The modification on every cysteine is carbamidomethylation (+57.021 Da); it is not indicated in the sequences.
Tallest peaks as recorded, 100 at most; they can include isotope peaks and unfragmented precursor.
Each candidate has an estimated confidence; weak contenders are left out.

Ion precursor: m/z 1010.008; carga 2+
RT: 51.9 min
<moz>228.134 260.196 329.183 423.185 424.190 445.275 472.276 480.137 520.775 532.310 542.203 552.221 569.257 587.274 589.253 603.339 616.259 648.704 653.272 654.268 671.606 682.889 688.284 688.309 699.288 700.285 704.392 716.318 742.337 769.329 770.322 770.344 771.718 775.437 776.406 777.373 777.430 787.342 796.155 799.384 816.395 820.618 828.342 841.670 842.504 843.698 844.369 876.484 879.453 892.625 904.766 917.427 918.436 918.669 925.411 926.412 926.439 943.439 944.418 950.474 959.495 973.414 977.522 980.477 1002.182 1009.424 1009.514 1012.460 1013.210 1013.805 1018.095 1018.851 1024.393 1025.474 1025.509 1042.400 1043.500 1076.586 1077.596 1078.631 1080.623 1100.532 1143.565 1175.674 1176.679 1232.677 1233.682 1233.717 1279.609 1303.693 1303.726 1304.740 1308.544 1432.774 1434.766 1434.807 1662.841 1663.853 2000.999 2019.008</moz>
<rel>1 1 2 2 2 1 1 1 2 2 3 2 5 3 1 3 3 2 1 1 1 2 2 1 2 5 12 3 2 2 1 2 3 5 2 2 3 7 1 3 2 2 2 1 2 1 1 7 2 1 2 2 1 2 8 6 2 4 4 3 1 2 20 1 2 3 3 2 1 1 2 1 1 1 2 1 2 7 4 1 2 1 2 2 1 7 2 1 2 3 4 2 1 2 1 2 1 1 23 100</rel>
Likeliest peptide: QVETEEAGVVTTATASANLK
Estimated probability: 0.99
Could also be: nothing close
Mods: none
Chemical formula: C84H143N23O34
Share of listed intensity explained: 36%
Protein match: PC4 and SFRS1-interacting protein (PSIP1, Q8MJG1)
Protein positions: 156-175
Species: Bos taurus
Order not shown by the fragments: Q1-V2, T4-E5, A17-N18, L19-K20
Fragment ions: 228.134 (b2+), 260.196 (y2+), 329.183 (a3+), 445.275 (y4+), 532.310 (y5+), 569.257 (b5-H2O+), 587.274 (b5+), 603.339 (y6+), 699.288 (b6-NH3+), 704.392 (y7+), 716.318 (b6+), 769.329 (b7-H2O+), 770.322 (b7-NH3+), 775.437 (y8+), 787.342 (b7+), 844.369 (b8+), 876.484 (y9+), 925.411 (b9-H2O+), 926.412 (b9-H2O+ M+1), 943.439 (b9+), 977.522 (y10+), 1025.474 (b10-NH3+), 1076.586 (y11+), 1077.596 (y11+ M+1), 1143.565 (b11+), 1175.674 (y12+), 1176.679 (y12+ M+1), 1232.677 (y13+), 1233.682 (y13+ M+1), 1303.726 (y14+), 1304.740 (y14+ M+1), 1432.774 (y15+), 1662.841 (y17+), 1663.853 (y17+ M+1)

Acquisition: The sample is from Bos taurus. Conditions of this sample: material: pool of 4 embryos; time: blastocyst. Proteins were subjected to digestion with trypsin. The data come from timsTOF.